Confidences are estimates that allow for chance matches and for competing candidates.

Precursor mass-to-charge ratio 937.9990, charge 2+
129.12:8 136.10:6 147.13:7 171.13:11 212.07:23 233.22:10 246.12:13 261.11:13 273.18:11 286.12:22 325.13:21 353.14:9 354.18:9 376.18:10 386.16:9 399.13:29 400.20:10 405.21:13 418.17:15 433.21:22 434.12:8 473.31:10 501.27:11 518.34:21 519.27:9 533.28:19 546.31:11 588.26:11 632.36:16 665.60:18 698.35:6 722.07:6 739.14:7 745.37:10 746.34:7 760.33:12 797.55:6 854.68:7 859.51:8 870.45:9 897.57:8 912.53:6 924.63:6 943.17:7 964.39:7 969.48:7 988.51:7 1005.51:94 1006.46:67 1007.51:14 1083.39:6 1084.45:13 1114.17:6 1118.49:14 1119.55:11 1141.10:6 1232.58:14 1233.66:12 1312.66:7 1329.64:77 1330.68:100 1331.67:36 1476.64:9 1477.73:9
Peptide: LGLDFPNLPYLVDGDVK
Assignment confidence: almost certain, 98%
Also possible: n/a
Monoisotopic mass: 1873.9826 Da
Share of listed intensity explained: 48%
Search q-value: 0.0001
Peaks accounted for:
m/z 147.13: y1 +K
m/z 246.12: y2 +V
m/z 418.17: y4 +GD
m/z 533.28: y5 +D
m/z 632.36: y6 +V
m/z 745.37: y7 +L
m/z 1005.51: y9 +PY
m/z 1118.49: y10 +L
m/z 1232.58: y11 +N
m/z 1329.64: y12 +P
m/z 665.60: y12++
m/z 1476.64: y13 +F
m/z 171.13: b2 +LG
m/z 399.13: b4 +LD
m/z 546.31: b5 +F
m/z 870.45: b8 +PNL
m/z 129.12: y1-H2O
m/z 988.51: y9-NH3
m/z 1312.66: y12-NH3
m/z 136.10: Imm-Y
m/z 1006.46: y9 isotope
m/z 1119.55: y10 isotope
m/z 1233.66: y11 isotope
m/z 1477.73: y13 isotope

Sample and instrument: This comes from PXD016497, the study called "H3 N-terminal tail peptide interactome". In terms of species, the sample is from Xenopus laevis. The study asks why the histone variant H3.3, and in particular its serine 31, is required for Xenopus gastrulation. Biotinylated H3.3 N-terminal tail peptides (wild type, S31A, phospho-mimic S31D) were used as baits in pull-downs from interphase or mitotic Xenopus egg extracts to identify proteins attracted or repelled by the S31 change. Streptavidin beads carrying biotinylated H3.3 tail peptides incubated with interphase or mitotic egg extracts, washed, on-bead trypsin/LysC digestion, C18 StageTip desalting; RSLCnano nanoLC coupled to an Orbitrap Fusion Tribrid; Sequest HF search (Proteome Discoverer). The sample: material: egg extract; extract: biotinylated H3.3 N-terminal tail peptide pull-down, streptavidin beads. Proteins were proteolysed with trypsin. The peptide ions were fragmented by HCD. The fragment scans are low resolution (about ±0.5 m/z).